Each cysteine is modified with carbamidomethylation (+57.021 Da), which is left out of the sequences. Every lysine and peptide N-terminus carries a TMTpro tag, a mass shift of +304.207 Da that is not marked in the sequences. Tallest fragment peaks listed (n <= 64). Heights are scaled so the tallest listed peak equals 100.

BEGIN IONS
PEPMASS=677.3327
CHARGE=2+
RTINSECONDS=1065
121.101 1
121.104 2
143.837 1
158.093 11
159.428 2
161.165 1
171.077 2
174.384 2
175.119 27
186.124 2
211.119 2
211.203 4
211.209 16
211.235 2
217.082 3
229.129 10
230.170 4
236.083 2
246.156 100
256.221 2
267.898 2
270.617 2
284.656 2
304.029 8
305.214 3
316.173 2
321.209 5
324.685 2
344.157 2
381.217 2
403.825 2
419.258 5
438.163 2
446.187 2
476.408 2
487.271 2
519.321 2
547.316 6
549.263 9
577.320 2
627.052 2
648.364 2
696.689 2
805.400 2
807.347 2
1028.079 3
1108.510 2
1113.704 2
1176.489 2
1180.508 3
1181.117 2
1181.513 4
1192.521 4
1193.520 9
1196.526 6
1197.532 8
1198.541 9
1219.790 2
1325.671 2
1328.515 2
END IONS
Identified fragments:
175.119	y1
246.156	y2
549.263	y5
807.347	y7
419.258	b1
547.316	b2
805.400	b4
1108.510	b7
158.093	y1-NH3
229.129	y2-NH3
344.157	y3-NH3
519.321	a2
648.364	a3
217.082	int ES
305.214	intact tag
Likeliest peptide: NQEESTDAR (confidence 0.98)
Mods: only the fixed ones; Elemental formula: C47[13C]7H89N15[15N]2O23; Precursor mass error: +1.2 ppm; Share of listed intensity explained: 57%; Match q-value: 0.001; Species: Rattus norvegicus; Measured neutral mass: 1352.651 Da; Order not shown by the fragments: S5-D7

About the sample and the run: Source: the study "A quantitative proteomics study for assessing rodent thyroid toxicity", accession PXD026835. The sample was sourced from Rattus norvegicus. Experimental condition: strain: Wistar (RjHan:WI), male; material: liver; fraction: 2. Proteins were subjected to digestion with trypsin. Note that the data were acquired on Q Exactive HF with HCD fragmentation.